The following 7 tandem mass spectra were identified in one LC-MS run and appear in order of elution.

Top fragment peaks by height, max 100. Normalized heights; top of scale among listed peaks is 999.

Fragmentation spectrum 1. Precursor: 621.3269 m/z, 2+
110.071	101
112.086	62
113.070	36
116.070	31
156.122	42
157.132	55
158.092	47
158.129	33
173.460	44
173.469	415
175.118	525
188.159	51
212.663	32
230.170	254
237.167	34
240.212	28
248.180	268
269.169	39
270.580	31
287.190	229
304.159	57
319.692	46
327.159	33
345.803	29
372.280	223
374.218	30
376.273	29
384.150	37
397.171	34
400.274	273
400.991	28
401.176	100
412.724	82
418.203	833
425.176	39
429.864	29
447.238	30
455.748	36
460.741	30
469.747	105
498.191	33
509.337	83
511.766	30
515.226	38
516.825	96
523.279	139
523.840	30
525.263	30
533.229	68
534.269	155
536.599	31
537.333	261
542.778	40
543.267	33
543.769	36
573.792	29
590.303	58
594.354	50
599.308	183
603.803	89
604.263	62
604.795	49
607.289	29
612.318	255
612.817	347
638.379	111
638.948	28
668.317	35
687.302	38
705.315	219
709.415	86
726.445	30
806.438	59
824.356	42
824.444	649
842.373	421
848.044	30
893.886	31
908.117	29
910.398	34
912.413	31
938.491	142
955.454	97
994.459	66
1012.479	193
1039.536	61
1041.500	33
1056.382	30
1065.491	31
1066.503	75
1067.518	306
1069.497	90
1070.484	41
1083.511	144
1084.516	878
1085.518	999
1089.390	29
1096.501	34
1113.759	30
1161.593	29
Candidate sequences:
  [+229.1629]-GIHTADNER | 0.99
Molecular formula: C48[13C]4H85N16[15N]O18
Matched intensity: 55%
Backbone bonds with an ion: 8 of 8
Neutral mass: 1240.639 Da
Order not fixed by the main ion series: none
Peak labels:
* 175.118 = y1
* 304.159 = y2
* 418.203 = y3
* 533.229 = y4
* 604.263 = y5
* 705.315 = y6
* 842.373 = y7
* 955.454 = y8
* 287.190 = b1
* 400.274 = b2
* 537.333 = b3
* 638.379 = b4
* 319.692 = b4²⁺
* 709.415 = b5
* 824.444 = b6
* 412.724 = b6²⁺
* 938.491 = b7
* 469.747 = b7²⁺
* 1067.518 = b8
* 534.269 = b8²⁺
* 158.092 = y1-NH3
* 401.176 = y3-NH3
* 687.302 = y6-H2O
* 824.356 = y7-H2O
* 806.438 = b6-H2O
* 460.741 = b7-H2O²⁺
* 525.263 = b8-H2O²⁺
* 372.280 = a2
* 509.337 = a3
* 1039.536 = a8
* 612.318 = prec-H2O²⁺
* 612.817 = prec-NH3²⁺
* 425.176 = internal HTAD
* 110.071 = imm(H)
* 112.086 = imm(R-NH3)
* 230.170 = intact tag

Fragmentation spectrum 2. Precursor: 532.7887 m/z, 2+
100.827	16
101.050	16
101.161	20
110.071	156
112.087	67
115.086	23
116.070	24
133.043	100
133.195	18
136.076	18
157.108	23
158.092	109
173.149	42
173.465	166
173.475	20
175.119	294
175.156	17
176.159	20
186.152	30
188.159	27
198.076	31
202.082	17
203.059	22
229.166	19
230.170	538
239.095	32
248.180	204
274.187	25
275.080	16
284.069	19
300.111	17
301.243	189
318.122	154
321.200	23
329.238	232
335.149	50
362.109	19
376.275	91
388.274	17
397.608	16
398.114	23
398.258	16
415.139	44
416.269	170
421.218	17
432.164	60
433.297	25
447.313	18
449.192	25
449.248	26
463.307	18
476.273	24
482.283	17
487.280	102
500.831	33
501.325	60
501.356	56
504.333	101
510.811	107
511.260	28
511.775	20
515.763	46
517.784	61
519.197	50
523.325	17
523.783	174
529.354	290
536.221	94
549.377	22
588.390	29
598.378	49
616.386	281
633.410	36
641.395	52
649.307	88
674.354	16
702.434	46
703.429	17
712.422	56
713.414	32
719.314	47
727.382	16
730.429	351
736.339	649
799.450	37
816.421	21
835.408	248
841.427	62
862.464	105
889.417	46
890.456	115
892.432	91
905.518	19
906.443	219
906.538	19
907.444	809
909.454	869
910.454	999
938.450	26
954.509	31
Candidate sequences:
  [+229.1629]-VSLSNC[+57.0215]R | 0.99
Molecular formula: C40[13C]4H78N13[15N]O14S
Matched intensity: 45%
Backbone bonds with an ion: 6 of 6
Neutral mass: 1063.563 Da
Order not fixed by the main ion series: none
Peak labels:
* 175.119 = y1
* 335.149 = y2
* 449.192 = y3
* 536.221 = y4
* 649.307 = y5
* 736.339 = y6
* 329.238 = b1
* 416.269 = b2
* 529.354 = b3
* 616.386 = b4
* 730.429 = b5
* 890.456 = b6
* 157.108 = y1-H2O
* 158.092 = y1-NH3
* 318.122 = y2-NH3
* 432.164 = y3-NH3
* 519.197 = y4-NH3
* 719.314 = y6-NH3
* 398.258 = b2-H2O
* 598.378 = b4-H2O
* 712.422 = b5-H2O
* 301.243 = a1
* 388.274 = a2
* 501.356 = a3
* 588.390 = a4
* 702.434 = a5
* 862.464 = a6
* 523.783 = prec-H2O²⁺
* 362.109 = internal SNC[+57.0215]
* 112.087 = imm(R-NH3)
* 133.043 = imm(C(cam))
* 230.170 = intact tag

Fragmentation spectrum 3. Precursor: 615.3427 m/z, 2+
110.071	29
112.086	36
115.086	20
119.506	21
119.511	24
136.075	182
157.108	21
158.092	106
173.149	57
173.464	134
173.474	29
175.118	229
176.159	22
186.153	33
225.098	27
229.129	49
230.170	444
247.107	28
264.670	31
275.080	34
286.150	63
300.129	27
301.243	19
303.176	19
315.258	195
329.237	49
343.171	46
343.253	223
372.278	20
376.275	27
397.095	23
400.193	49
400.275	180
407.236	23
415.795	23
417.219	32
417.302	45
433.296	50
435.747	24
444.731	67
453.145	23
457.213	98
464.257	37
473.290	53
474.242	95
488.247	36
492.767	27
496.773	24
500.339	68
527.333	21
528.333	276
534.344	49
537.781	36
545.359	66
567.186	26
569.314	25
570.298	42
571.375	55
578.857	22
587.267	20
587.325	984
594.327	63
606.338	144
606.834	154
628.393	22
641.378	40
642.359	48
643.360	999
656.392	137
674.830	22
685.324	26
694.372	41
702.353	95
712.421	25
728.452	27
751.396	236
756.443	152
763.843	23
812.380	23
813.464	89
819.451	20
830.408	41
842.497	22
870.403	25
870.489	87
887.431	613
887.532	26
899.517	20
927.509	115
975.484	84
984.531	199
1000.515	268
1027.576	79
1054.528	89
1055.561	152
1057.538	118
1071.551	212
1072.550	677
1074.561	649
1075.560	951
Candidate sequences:
  [+229.1629]-LGQDIGGGGAR | 0.99
Molecular formula: C48[13C]4H89N16[15N]O17
Matched intensity: 54%
Backbone bonds with an ion: 10 of 10
Neutral mass: 1228.671 Da
Order not fixed by the main ion series: none
Peak labels:
* 175.118 = y1
* 303.176 = y3
* 417.219 = y5
* 474.242 = y6
* 587.325 = y7
* 702.353 = y8
* 830.408 = y9
* 887.431 = y10
* 343.253 = b1
* 400.275 = b2
* 528.333 = b3
* 643.360 = b4
* 756.443 = b5
* 813.464 = b6
* 870.489 = b7
* 927.509 = b8
* 984.531 = b9
* 1055.561 = b10
* 157.108 = y1-H2O
* 158.092 = y1-NH3
* 229.129 = y2-NH3
* 286.150 = y3-NH3
* 343.171 = y4-NH3
* 400.193 = y5-NH3
* 457.213 = y6-NH3
* 570.298 = y7-NH3
* 685.324 = y8-NH3
* 870.403 = y10-NH3
* 315.258 = a1
* 372.278 = a2
* 500.339 = a3
* 728.452 = a5
* 842.497 = a7
* 899.517 = a8
* 1027.576 = a10
* 606.338 = prec-H2O²⁺
* 606.834 = prec-NH3²⁺
* 112.086 = imm(R-NH3)
* 230.170 = intact tag

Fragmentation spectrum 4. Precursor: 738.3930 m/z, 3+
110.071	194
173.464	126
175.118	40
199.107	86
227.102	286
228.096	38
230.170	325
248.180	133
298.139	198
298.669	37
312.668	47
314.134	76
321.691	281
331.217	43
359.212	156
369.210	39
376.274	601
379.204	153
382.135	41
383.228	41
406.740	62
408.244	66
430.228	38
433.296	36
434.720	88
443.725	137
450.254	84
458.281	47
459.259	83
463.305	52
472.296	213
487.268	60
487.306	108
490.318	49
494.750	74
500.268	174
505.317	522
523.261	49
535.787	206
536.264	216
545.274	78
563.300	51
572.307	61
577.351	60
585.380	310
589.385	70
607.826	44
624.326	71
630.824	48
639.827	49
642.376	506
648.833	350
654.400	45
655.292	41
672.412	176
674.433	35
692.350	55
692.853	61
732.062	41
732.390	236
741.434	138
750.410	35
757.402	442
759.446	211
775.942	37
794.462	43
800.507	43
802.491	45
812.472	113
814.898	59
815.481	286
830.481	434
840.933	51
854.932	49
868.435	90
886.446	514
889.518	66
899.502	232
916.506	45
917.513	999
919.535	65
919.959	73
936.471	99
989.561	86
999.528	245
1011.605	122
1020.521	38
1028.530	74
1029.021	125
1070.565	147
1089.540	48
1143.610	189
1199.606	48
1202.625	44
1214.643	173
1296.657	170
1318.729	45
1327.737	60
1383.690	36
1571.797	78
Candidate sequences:
  [+229.1629]-ELISSASPEALEDHEK[+229.1629] | 0.99
Molecular formula: C90[13C]8H159N21[15N]2O34
Matched intensity: 75%
Backbone bonds with an ion: 15 of 15
Neutral mass: 2212.157 Da
Order not fixed by the main ion series: none
Peak labels:
* 376.274 = y1
* 505.317 = y2
* 642.376 = y3
* 321.691 = y3²⁺
* 757.402 = y4
* 379.204 = y4²⁺
* 886.446 = y5
* 443.725 = y5²⁺
* 999.528 = y6
* 500.268 = y6²⁺
* 1070.565 = y7
* 535.787 = y7²⁺
* 1199.606 = y8
* 1296.657 = y9
* 648.833 = y9²⁺
* 1383.690 = y10
* 692.350 = y10²⁺
* 814.898 = y13²⁺
* 359.212 = b1
* 472.296 = b2
* 585.380 = b3
* 672.412 = b4
* 759.446 = b5
* 830.481 = b6
* 917.513 = b7
* 1143.610 = b9
* 1214.643 = b10
* 1327.737 = b11
* 1571.797 = b13
* 854.932 = b14²⁺
* 487.306 = y2-H2O
* 868.435 = y5-H2O
* 434.720 = y5-H2O²⁺
* 639.827 = y9-H2O²⁺
* 654.400 = b4-H2O
* 741.434 = b5-H2O
* 812.472 = b6-H2O
* 899.502 = b7-H2O
* 331.217 = a1
* 802.491 = a6
* 889.518 = a7
* 732.390 = prec-H2O³⁺
* 199.107 = internal PE-CO
* 227.102 = internal PE
* 298.139 = internal PEA
* 314.134 = internal SPE
* 382.135 = internal EDH
* 655.292 = internal PEALED
* 110.071 = imm(H)
* 230.170 = intact tag
* 692.853 = y10²⁺ 13C

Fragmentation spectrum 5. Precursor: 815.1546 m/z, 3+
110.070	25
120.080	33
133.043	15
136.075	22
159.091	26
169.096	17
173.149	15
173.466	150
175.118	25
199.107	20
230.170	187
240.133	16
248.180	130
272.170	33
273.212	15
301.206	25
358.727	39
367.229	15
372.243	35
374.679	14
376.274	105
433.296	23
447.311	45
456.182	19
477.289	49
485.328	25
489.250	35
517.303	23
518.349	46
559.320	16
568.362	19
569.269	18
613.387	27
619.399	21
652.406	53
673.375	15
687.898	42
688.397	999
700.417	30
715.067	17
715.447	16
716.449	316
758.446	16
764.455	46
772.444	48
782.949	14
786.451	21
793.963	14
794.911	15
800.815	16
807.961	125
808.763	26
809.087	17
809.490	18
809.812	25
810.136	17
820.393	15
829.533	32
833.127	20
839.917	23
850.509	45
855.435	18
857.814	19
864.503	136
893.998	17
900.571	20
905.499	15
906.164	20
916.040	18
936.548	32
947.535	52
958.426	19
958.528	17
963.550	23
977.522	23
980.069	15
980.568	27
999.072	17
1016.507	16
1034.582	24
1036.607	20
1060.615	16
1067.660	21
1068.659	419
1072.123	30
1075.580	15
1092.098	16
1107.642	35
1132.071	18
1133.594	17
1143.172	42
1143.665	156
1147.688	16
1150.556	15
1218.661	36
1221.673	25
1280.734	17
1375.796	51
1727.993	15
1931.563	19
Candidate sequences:
  [+229.1629]-AAIQSPRPLPDPAALPTAAK[+229.1629] | 0.99
Molecular formula: C105[13C]8H189N27[15N]2O30
Matched intensity: 64%
Backbone bonds with an ion: 15 of 19
Neutral mass: 2442.442 Da
Order not fixed by the main ion series: P6-R7, P8-L9, P10-D11, P12-A13
Peak labels:
* 376.274 = y1
* 447.311 = y2
* 518.349 = y3
* 619.399 = y4
* 716.449 = y5
* 358.727 = y5²⁺
* 829.533 = y6
* 900.571 = y7
* 1068.659 = y9
* 1280.734 = y11
* 916.040 = y16²⁺
* 980.069 = y17²⁺
* 1036.607 = y18²⁺
* 1072.123 = y19²⁺
* 301.206 = b1
* 372.243 = b2
* 485.328 = b3
* 613.387 = b4
* 700.417 = b5
* 477.289 = b7²⁺
* 1375.796 = b11
* 688.397 = b11²⁺
* 772.444 = b13²⁺
* 807.961 = b14²⁺
* 1727.993 = b15
* 864.503 = b15²⁺
* 963.550 = b17²⁺
* 999.072 = b18²⁺
* 1034.582 = b19²⁺
* 936.548 = b7-NH3
* 517.303 = b8-NH3²⁺
* 273.212 = a1
* 169.096 = internal PA
* 199.107 = internal PT
* 240.133 = internal PAA
* 230.170 = intact tag
* 980.568 = y17²⁺ 13C

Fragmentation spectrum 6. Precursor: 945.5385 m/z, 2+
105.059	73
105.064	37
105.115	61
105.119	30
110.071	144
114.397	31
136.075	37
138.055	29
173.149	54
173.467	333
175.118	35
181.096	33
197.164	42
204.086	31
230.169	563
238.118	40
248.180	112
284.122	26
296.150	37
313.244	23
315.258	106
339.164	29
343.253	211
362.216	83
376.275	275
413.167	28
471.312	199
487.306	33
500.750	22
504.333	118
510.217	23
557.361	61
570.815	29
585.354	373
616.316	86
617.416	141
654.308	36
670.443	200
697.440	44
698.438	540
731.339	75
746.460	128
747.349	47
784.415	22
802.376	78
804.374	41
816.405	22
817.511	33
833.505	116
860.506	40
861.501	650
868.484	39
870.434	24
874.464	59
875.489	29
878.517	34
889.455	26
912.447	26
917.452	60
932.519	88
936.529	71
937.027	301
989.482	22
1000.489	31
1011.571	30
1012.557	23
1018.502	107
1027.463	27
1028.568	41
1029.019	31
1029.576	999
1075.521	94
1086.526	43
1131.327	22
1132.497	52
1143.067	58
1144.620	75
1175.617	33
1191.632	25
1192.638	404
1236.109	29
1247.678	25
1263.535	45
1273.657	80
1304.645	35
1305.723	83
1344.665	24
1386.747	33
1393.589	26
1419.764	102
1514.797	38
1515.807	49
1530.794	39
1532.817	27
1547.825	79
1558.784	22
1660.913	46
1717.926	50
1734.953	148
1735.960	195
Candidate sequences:
  [+229.1629]-LQNIYPGEELQK[+229.1629] | 0.99
Molecular formula: C80[13C]8H142N18[15N]2O25
Matched intensity: 66%
Backbone bonds with an ion: 10 of 11
Neutral mass: 1889.062 Da
Order not fixed by the main ion series: G7-E8
Peak labels:
* 376.275 = y1
* 504.333 = y2
* 617.416 = y3
* 746.460 = y4
* 932.519 = y6
* 1029.576 = y7
* 1192.638 = y8
* 1305.723 = y9
* 1419.764 = y10
* 1547.825 = y11
* 343.253 = b1
* 471.312 = b2
* 585.354 = b3
* 698.438 = b4
* 861.501 = b5
* 1144.620 = b8
* 1273.657 = b9
* 1386.747 = b10
* 1514.797 = b11
* 487.306 = y2-NH3
* 1011.571 = y7-H2O
* 1012.557 = y7-NH3
* 1175.617 = y8-NH3
* 1530.794 = y11-NH3
* 315.258 = a1
* 557.361 = a3
* 670.443 = a4
* 833.505 = a5
* 936.529 = prec-H2O²⁺
* 937.027 = prec-NH3²⁺
* 284.122 = internal PGE
* 413.167 = internal PGEE
* 654.308 = internal PGEELQ
* 136.075 = imm(Y)
* 230.169 = intact tag
* 1515.807 = b11 13C

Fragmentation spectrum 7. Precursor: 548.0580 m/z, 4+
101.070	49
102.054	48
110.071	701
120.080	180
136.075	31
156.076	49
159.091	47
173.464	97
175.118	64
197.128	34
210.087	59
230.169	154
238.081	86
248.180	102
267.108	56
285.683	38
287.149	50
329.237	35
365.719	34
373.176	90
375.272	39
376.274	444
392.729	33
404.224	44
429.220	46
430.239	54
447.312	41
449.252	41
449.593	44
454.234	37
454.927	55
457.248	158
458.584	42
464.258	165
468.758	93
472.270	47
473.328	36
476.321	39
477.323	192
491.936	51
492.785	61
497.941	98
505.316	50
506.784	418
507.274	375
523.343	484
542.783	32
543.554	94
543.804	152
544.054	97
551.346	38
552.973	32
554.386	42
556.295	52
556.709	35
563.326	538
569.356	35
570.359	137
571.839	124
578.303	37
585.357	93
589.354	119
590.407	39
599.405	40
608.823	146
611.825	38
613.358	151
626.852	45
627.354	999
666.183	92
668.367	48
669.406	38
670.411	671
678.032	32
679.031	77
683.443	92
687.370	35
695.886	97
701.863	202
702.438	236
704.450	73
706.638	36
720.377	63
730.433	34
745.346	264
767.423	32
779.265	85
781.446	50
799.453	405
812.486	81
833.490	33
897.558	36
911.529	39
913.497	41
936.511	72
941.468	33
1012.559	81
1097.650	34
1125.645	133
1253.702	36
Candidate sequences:
  [+229.1629]-RPTAEEVLQHEFFK[+229.1629] | 0.99
Molecular formula: C95[13C]8H159N23[15N]2O27
Matched intensity: 60%
Backbone bonds with an ion: 9 of 13
Neutral mass: 2188.203 Da
Order not fixed by the main ion series: R1-E5
Peak labels:
* 376.274 = y1
* 523.343 = y2
* 670.411 = y3
* 799.453 = y4
* 936.511 = y5
* 468.758 = y5²⁺
* 392.729 = b5²⁺
* 913.497 = b6
* 457.248 = b6²⁺
* 1012.559 = b7
* 506.784 = b7²⁺
* 1125.645 = b8
* 563.326 = b8²⁺
* 1253.702 = b9
* 627.354 = b9²⁺
* 695.886 = b10²⁺
* 464.258 = b10³⁺
* 507.274 = b11³⁺
* 556.295 = b12³⁺
* 781.446 = y4-H2O
* 767.423 = b5-NH3
* 687.370 = b10-NH3²⁺
* 1097.650 = a8
* 543.554 = prec-H2O⁴⁺
* 543.804 = prec-NH3⁴⁺
* 267.108 = internal HE
* 101.070 = imm(Q)
* 102.054 = imm(E)
* 110.071 = imm(H)
* 120.080 = imm(F)
* 230.169 = intact tag
* 544.054 = prec-NH3⁴⁺ 13C

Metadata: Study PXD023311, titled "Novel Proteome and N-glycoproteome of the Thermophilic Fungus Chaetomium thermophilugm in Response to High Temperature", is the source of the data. Sample origin: Thermochaetoides thermophila. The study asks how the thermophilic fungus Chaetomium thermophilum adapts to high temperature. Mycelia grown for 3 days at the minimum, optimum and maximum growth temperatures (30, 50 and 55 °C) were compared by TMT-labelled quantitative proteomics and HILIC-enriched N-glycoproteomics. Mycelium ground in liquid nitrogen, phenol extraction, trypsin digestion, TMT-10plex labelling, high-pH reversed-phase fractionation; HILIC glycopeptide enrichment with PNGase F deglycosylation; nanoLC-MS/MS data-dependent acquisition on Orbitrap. The sample: strain: CGMCC 3.17990; material: mycelium; medium: CCM medium; time: 3 days growth; temperature: 30, 50 and 55 °C mixed in one TMT set; fraction: 3. The proteins underwent trypsin digestion. Fragmentation: HCD; instrument: Q Exactive Plus.